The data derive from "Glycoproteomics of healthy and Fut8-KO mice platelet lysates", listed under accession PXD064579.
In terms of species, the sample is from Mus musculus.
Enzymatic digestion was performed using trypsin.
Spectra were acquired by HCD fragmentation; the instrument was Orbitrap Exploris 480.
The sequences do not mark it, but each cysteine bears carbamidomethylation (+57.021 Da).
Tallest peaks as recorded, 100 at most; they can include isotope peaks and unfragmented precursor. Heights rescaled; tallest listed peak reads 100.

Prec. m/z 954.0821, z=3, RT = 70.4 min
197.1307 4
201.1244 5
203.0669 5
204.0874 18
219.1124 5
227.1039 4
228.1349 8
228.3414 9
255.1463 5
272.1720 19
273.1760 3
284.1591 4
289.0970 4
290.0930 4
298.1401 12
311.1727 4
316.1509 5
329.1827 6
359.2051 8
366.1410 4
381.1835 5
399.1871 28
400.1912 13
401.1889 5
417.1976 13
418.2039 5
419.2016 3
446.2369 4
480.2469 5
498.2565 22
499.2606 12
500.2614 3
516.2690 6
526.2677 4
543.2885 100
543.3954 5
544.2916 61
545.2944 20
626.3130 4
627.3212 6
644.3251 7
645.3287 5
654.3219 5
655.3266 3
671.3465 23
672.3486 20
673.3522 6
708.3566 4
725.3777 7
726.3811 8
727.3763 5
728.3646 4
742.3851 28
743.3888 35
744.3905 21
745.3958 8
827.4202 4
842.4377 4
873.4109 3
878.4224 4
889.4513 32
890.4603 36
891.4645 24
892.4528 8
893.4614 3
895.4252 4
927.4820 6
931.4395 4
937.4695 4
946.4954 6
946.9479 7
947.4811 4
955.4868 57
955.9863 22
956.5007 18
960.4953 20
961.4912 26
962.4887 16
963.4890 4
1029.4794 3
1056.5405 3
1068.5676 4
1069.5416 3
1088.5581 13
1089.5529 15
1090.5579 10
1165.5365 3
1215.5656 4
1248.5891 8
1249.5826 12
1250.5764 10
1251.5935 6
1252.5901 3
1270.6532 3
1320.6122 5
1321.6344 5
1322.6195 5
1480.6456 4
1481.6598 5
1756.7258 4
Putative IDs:
1) DSLTVQVTFDCDCACQAFAQPSSPR (confidence 0.99)
Modified residues: only the fixed ones | Molecular formula: C118H182N34O43S3 | Theoretical neutral mass: 2859.2262 Da | Precursor mass error: -0.6 ppm | Matched intensity: 65% | Backbone bonds with an ion: 16 of 24 | Protein: Integrin beta-3 (Itgb3, O54890) | Location: 448-472 | Protein's organism: Mus musculus
Marked peaks: 272.17 = y2, 359.21 = y3, 446.24 = y4, 543.29 = y5, 671.35 = y6, 742.39 = y7, 889.45 = y8, 960.50 = y9, 1088.56 = y10, 1248.59 = y11, 203.07 = b2, 316.15 = b3, 417.20 = b4, 516.27 = b5, 644.33 = b6, 743.39 = b7, 255.15 = y2-NH3, 526.27 = y5-NH3, 654.32 = y6-NH3, 298.14 = b3-H2O, 399.19 = b4-H2O, 498.26 = b5-H2O, 626.31 = b6-H2O, 725.38 = b7-H2O, 827.42 = b8-NH3, 201.12 = int(SL), 219.11 = int(AF), 228.13 = int(VQ), 289.10 = int(CQ), 311.17 = int(TVQ-H2O), 329.18 = int(TVQ), 273.18 = y2 isotope, 400.19 = b4-H2O isotope, 418.20 = b4 isotope, 499.26 = b5-H2O isotope, 500.26 = b5-H2O 2nd isotope, 544.29 = y5 isotope, 545.29 = y5 2nd isotope, 645.33 = b6 isotope, 655.33 = y6-NH3 isotope, 672.35 = y6 isotope, 673.35 = y6 2nd isotope, 744.39 = b7 isotope, 745.40 = b7 2nd isotope, 890.46 = y8 isotope, 891.46 = y8 2nd isotope, 1089.55 = y10 isotope, 1090.56 = y10 2nd isotope